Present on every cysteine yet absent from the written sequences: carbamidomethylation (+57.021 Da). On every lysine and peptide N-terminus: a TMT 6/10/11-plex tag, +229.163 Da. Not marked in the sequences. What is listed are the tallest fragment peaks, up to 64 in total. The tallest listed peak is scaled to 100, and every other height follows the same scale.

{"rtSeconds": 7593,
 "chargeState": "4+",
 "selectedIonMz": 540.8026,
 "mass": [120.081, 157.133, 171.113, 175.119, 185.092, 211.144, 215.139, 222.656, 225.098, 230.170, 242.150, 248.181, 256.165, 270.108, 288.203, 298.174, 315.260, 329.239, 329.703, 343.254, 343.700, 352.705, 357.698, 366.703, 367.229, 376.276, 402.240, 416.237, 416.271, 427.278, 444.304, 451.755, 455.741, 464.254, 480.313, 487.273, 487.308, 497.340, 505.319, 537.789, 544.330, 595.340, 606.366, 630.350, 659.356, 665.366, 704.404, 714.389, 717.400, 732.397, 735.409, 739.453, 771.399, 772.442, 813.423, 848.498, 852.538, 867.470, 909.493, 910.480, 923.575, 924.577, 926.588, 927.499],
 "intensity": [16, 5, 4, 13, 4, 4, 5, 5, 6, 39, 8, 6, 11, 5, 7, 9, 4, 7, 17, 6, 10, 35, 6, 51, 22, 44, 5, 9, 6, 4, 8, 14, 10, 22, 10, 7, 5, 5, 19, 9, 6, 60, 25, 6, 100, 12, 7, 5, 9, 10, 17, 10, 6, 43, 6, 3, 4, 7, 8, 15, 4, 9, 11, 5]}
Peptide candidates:
* HLDHVAALFPGDVDRLR	very strong, 99%
Modified residues: only the fixed ones; Elemental formula: C94[13C]4H155N28[15N]O26; Calculated mass: 2159.1803 Da; Explained intensity: 50%; Bond coverage: 13 of 16; Protein: Glycogen phosphorylase, brain form (PYGB, P11216); Species: Homo sapiens; Order taken from the database: P10-D12, V13-D14
Identified fragments:
175.119,y1
288.203,y2
444.304,y3
222.656,y3++
329.703,y5++
927.499,y8
464.254,y8++
537.789,y9++
665.366,y12++
367.229,b1
480.313,b2
595.340,b3
298.174,b3++
732.397,b4
366.703,b4++
416.237,b5++
451.755,b6++
487.273,b7++
427.278,y3-NH3
813.423,y7-NH3
909.493,y8-H2O
910.480,y8-NH3
455.741,y8-NH3++
714.389,b4-H2O
357.698,b4-H2O++
704.404,a4
171.113,internal-VA
242.150,internal-VAA
256.165,internal-AAL
270.108,internal-PGD
120.081,imm F
230.170,tag ion

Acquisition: Organism of origin: Homo sapiens. enzyme=trypsin. These are HCD spectra acquired on Q Exactive.